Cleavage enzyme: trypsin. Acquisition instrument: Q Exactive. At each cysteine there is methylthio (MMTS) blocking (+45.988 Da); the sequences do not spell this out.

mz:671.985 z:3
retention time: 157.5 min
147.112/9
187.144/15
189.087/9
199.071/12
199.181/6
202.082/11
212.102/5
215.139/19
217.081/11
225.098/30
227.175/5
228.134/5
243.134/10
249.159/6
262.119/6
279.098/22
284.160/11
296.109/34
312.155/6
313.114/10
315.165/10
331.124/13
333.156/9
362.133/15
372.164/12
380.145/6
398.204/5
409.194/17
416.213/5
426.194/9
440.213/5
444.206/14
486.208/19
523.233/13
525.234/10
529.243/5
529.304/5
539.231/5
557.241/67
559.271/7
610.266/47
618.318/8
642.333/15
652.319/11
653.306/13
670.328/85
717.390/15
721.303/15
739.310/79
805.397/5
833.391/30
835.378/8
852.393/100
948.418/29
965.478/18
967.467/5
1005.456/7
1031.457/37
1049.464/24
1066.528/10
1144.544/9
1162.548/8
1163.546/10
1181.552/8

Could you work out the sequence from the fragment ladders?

The precursor at m/z 671.985 with charge 3+ has a neutral mass of 2012.933 Da.

y ions: C-terminus first, starting mass water plus a proton (19.018):
y1 147.112: +128.094 = K
y2 296.109: +148.997 = C(+45.99)
y3 409.194: +113.085 = L/I
y4 523.233: +114.039 = N
y5 610.266: +87.033 = S
y6 739.310: +129.044 = E
y7 852.393: +113.083 = L/I
y8 965.478: +113.085 = L/I
y9 1066.528: +101.050 = T
y10 1181.552: +115.024 = D
Step from the last y ion to MH+: 832.39 = unidentified residues

The b series is read from the N-terminus and starts from a proton (1.007):
b2 225.098: +224.091 = a gap that could be H + S
b3 372.164: +147.066 = F
b4 486.208: +114.044 = N
b5 557.241: +71.033 = A
b6 670.328: +113.087 = L/I
b7 833.391: +163.063 = Y
b8 948.418: +115.027 = D
b9 1049.464: +101.046 = T
b10 1162.548: +113.084 = L/I

Result: <gap 224.091>FNALYDTLLESNLCK, incomplete where a mass is shown. I and L are not distinguished.

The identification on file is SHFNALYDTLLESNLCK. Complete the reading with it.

SH weighs 224.091, for the gap of 224.091.
Total: 2012.934 Da calculated, 2012.933 Da from the precursor.

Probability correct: 99%
Peak assignments:
147.112	y1
296.109	y2
409.194	y3
523.233	y4
262.119	y4^2+
610.266	y5
739.310	y6
852.393	y7
965.478	y8
1066.528	y9
1181.552	y10
225.098	b2
372.164	b3
486.208	b4
557.241	b5
670.328	b6
833.391	b7
948.418	b8
1049.464	b9
525.234	b9^2+
1162.548	b10
721.303	y6-H2O
1163.546	y10-H2O
539.231	b5-H2O
652.319	b6-H2O
653.306	b6-NH3
1031.457	b9-H2O
1144.544	b10-H2O
642.333	a6
805.397	a7
187.144	TL-CO internal
189.087	DT-CO internal
199.071	DT-H2O internal
199.181	LL-CO internal
202.082	SN internal
215.139	TL internal
217.081	DT internal
227.175	LL internal
228.134	NL internal
243.134	LE internal
279.098	YD internal
313.114	ESN-H2O internal
315.165	SNL internal
331.124	ESN internal
333.156	FNA internal
362.133	YDT-H2O internal
380.145	YDT internal
444.206	LESN internal